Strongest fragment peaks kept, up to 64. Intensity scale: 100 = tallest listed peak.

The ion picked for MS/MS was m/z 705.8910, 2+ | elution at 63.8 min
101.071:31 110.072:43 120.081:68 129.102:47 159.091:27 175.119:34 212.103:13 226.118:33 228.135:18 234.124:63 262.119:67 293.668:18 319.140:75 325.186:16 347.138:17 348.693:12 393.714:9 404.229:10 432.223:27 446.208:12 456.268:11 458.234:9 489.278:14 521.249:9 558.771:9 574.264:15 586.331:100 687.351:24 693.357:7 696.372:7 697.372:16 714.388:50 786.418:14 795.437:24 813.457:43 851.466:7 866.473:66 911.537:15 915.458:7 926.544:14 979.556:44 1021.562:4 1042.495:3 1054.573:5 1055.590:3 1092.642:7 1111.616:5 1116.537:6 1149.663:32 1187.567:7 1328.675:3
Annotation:
795.437  y6
866.473  y7
979.556  y8
1092.642  y9
1149.663  y10
262.119  b2
319.140  b3
432.223  b4
129.102  y1-H2O
234.124  a2
404.229  a4
697.372  precursor-NH3++
120.081  imm(F)
Call: NFGLIASYLERK
Conf.: 0.90
Theoretical neutral mass: 1409.7667 Da
Matched intensity: 45%
Bonds covered: 5 of 11
Species: Mus musculus
Precursor neutral mass: 1409.767 Da

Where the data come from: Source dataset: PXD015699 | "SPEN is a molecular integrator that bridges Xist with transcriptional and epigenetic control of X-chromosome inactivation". Species sampled: Mus musculus. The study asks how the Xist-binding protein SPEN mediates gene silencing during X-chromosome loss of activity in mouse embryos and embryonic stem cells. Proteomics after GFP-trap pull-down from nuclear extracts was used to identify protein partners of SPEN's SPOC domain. Recorded for this sample: material: nuclear extract; extract: GFP-trap immunoprecipitate. Enzymatic digestion was performed using trypsin. MS2 spectra: HCD, acquired on Q Exactive HF-X.